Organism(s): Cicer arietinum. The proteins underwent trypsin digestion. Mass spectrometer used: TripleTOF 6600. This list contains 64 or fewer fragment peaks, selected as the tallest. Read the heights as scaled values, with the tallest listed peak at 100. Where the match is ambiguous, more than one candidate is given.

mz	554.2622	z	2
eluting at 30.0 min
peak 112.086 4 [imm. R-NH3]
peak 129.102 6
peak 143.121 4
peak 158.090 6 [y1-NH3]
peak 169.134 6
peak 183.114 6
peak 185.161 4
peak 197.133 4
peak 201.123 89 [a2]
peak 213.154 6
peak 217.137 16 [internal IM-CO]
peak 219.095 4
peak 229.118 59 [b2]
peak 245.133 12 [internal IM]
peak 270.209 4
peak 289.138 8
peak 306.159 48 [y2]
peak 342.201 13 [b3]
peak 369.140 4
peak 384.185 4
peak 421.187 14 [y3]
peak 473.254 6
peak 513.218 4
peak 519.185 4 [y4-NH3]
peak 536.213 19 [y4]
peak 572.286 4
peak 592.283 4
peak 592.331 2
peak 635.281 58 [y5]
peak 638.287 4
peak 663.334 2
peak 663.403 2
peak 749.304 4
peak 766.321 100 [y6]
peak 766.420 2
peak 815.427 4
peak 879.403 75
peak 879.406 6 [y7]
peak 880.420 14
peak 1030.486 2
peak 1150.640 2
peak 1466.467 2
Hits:
- DIIMVDDMR (confidence 0.99)
Explained intensity: 70%
Bonds covered: 6 of 8
Source protein: Adenosylhomocysteinase (ahc, Q5DUG9)
Position in protein: 329-337
Residues whose order the peaks leave open: D1-I2, M8-R9